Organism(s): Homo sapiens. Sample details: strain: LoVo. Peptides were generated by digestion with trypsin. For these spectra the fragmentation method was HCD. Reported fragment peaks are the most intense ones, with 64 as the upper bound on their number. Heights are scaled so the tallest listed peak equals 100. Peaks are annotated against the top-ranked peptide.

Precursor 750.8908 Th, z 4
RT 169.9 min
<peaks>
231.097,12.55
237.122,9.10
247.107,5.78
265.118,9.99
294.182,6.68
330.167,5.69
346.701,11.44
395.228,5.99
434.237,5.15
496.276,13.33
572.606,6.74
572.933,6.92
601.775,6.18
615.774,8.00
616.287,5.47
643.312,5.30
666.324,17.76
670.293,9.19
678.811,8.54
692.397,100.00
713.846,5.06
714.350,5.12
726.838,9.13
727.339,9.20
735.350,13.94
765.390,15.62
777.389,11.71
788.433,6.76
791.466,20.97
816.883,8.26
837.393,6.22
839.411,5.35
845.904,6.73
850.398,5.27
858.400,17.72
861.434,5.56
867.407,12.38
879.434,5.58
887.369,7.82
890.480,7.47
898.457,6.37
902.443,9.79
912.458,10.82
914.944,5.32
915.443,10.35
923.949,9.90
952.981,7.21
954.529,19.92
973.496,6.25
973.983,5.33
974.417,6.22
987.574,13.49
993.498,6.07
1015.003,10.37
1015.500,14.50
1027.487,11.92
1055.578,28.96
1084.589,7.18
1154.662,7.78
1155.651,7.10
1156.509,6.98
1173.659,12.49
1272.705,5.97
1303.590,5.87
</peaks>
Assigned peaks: 294.18 -> y2; 395.23 -> y3; 496.28 -> y4; 692.40 -> y6; 346.70 -> y6++; 791.47 -> y7; 954.53 -> y8; 1055.58 -> y9; 678.81 -> b11++; 735.35 -> b12++; 816.88 -> b13++; 867.41 -> b14++; 923.95 -> b15++; 1084.59 -> y19-H2O++; 670.29 -> b11-NH3++; 726.84 -> b12-NH3++; 858.40 -> b14-H2O++; 914.94 -> b15-H2O++; 915.44 -> b15-NH3++; 1015.00 -> b17-H2O++; 1015.50 -> b17-NH3++; 237.12 -> int YT-CO; 247.11 -> int YT-H2O; 265.12 -> int YT; 727.34 -> b12-NH3++ isotope
Best hit: (+43.01)-KRNEDEDSPNKLYTLVTYVPVTTFK
Confidence: 0.80
Runners-up: KRNEDEDSPNK(+43.01)LYTLVTYVPVTTFK (0.15)
Protein match: Large ribosomal subunit protein eL31 (RPL31, P62899) | Location: 91-115 | Species: Homo sapiens